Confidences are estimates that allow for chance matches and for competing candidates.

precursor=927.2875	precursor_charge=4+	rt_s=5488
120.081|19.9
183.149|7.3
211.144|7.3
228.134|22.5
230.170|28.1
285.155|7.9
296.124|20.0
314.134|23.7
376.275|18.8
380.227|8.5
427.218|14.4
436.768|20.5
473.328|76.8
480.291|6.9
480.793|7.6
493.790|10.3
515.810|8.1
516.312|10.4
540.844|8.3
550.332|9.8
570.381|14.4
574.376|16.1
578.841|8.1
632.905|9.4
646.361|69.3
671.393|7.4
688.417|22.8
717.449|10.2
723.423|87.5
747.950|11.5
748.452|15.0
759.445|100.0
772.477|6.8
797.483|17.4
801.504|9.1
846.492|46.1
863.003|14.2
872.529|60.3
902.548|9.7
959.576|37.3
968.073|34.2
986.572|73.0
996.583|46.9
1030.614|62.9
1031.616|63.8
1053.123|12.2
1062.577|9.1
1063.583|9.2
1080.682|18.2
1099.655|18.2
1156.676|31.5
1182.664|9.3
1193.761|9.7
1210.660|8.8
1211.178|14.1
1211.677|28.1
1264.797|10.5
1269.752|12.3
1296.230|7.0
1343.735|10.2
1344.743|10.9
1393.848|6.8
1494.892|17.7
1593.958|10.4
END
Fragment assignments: 376.275 is y1, 723.423 is y4, 1080.682 is y5, 540.844 is y5++, 1193.761 is y6, 1264.797 is y7, 632.905 is y7++, 1393.848 is y8, 1494.892 is y9, 747.950 is y9++, 1593.958 is y10, 797.483 is y10++, 646.361 is b4, 759.445 is b5, 872.529 is b6, 986.572 is b7, 1099.655 is b8, 1156.676 is b9, 1269.752 is b10, 688.417 is y8-H2O++, 1210.660 is y19-NH3++, 183.149 is internal PL-CO, 211.144 is internal PL, 228.134 is internal IN, 285.155 is internal NIG, 230.170 is cleaved tag, 748.452 is y9++ 13C
Possible identities:
- [TMT6plex]-SITDIINIGIGGSDLGPLM[Oxidation]VTEALK[TMT6plex]PYSK[TMT6plex] 50%
- [TMT6plex]-SITDIINIGIGGSDLGP[Oxidation]LMVTEALK[TMT6plex]PYSK[TMT6plex] 40%
The site of the modification is ambiguous.
Observed mass: 3705.121 Da

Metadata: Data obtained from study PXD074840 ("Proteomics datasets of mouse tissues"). Sampled organism(s): Mus musculus. The sample: strain: C57BL/6N; sex: male and female mixed in TMT set. The digesting enzyme was trypsin. Run on Orbitrap Exploris 240, fragmented with HCD.